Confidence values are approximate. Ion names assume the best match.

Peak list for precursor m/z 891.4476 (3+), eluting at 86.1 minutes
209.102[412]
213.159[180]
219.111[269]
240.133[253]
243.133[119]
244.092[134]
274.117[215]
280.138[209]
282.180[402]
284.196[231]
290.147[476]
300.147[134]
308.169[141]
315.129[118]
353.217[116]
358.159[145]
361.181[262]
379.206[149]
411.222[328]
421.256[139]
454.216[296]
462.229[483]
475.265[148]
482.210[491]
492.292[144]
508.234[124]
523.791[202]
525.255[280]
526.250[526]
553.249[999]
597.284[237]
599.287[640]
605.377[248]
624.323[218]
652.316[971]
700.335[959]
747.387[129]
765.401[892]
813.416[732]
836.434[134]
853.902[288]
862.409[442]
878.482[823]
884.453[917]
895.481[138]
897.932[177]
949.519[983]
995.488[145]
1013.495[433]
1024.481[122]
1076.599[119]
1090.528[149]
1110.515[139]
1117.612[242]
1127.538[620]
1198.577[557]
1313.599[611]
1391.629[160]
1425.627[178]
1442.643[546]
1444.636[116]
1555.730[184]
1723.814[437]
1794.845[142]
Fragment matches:
ion	m/z
y2	290.15
y3	361.18
y4	462.23
y5	599.29
y5(2+)	300.15
y6	700.34
y7	813.42
y8	884.45
y9	1013.50
y10	1127.54
y11	1198.58
y12	1313.60
y13	1442.64
y14	1555.73
y16	1723.81
y16(2+)	862.41
y17	1794.85
y17(2+)	897.93
b2	274.12
b4	482.21
b5	553.25
b6	652.32
b7	765.40
b8	878.48
b9	949.52
b9(2+)	475.27
b10(2+)	523.79
b11	1117.61
y9-18	995.49
y10-17	1110.52
y13-17	1425.63
y16-17(2+)	853.90
b7-18	747.39
a4	454.22
a5	525.26
a6	624.32
internal-AH	209.10
internal-VL	213.16
internal-APA	240.13
internal-LE	243.13
internal-NE	244.09
internal-AHA	280.14
internal-IAP	282.18
internal-AVL	284.20
internal-HAV	308.17
internal-ANE	315.13
internal-IAPA	353.22
internal-LED	358.16
internal-AHAV	379.21
internal-PALE	411.22
internal-HAVL	421.26
internal-PALED	526.25
internal-PALEDA	597.28
Assignment: SWAHAVLIAPALEDANEALTHTADR
Confidence in the match: 0.99
Calculated monoisotopic mass: 2671.3354 Da | Matched intensity: 92% | Bond coverage: 21 of 24 | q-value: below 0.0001 | Protein's organism: Nitrospira moscoviensis

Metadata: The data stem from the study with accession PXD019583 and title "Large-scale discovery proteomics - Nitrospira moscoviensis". This sample is of Nitrospira moscoviensis origin. The sample: run type: fraction series; strain: M-1; genome: NZ_CP011801.1; material: cells; medium: NOB mineral salts medium with nitrite; setting: membrane bioreactor, steady state; extract: soluble protein fraction, high pH reversed-phase fractionated; fraction: high pH fraction 6. The peptides come from proteins digested with trypsin. Instrument: Q Exactive.